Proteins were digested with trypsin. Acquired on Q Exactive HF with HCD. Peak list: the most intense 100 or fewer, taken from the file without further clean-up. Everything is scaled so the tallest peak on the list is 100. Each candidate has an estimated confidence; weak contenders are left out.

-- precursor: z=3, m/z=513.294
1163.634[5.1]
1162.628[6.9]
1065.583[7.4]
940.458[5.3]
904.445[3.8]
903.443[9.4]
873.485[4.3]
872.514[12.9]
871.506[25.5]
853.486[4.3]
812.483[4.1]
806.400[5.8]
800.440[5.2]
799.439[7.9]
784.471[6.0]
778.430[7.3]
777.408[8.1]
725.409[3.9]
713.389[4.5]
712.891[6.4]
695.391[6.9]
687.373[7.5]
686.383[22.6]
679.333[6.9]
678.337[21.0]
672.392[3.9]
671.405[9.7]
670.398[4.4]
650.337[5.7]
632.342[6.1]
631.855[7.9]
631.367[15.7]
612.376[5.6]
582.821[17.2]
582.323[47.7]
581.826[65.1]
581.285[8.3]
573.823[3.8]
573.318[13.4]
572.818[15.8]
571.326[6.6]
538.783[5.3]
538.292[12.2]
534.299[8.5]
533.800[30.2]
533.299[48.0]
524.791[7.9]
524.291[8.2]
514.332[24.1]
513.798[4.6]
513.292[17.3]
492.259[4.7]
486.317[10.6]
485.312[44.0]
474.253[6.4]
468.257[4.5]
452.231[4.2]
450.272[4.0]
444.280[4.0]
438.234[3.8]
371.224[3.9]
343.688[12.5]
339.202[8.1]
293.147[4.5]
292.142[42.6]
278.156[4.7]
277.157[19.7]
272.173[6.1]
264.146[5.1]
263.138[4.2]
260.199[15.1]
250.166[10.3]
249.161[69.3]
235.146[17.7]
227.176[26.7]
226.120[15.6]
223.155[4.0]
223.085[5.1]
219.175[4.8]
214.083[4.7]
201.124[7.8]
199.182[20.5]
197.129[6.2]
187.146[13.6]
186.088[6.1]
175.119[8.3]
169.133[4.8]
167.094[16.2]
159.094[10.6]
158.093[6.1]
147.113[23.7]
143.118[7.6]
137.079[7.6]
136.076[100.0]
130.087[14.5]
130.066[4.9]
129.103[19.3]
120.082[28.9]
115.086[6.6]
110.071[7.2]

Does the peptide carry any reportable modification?
Yes, it bears carbamidomethylation on H5.

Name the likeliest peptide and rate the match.
LYVPH[Carbamidomethyl]SLWPQIK
Conf.: 0.90

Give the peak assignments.
147.113: y1, 260.199: y2, 485.312: y4, 784.471: y6, 871.506: y7, 1065.583: y8, 533.299: y8++, 581.826: y9++, 631.367: y10++, 712.891: y11++, 277.157: b2, 129.103: y1-H2O, 130.087: y1-NH3, 853.486: y7-H2O, 524.291: y8-H2O++, 572.818: y9-H2O++, 687.373: b11-H2O++, 249.161: a2, 513.292: parent+++, 169.133: int. VP-CO, 197.129: int. VP, 201.124: int. SL, 226.120: int. PQ, 235.146: int. YV-CO, 263.138: int. YV, 264.146: int. PH[Carbamidomethyl]-CO, 292.142: int. PH[Carbamidomethyl], 339.202: int. PQI, 492.259: int. PH[Carbamidomethyl]SL, 581.285: int. H[Carbamidomethyl]SLW, 678.337: int. PH[Carbamidomethyl]SLW, 110.071: Imm-H, 136.076: Imm-Y, 159.094: Imm-W, 137.079: Imm-Y 13C, 250.166: a2 13C, 293.147: int. PH[Carbamidomethyl] 13C, 486.317: y4 13C, 524.791: y8-H2O++ 13C, 533.800: y8++ 13C, 534.299: y8++ 13C2, 573.318: y9-H2O++ 13C, 573.823: y9-H2O++ 13C2, 582.323: y9++ 13C, 582.821: y9++ 13C2, 713.389: y11++ 13C, 872.514: y7 13C

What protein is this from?
Delta-1-pyrroline-5-carboxylate dehydrogenase, mitochondrial (ALDH4A1, P30038), residues 354 to 365.

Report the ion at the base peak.
m/z 136.076 = Imm-Y; the immonium ion of tyrosine.

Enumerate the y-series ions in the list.
y1, y2, y4, y6, y7, y8, y9, y10 and y11.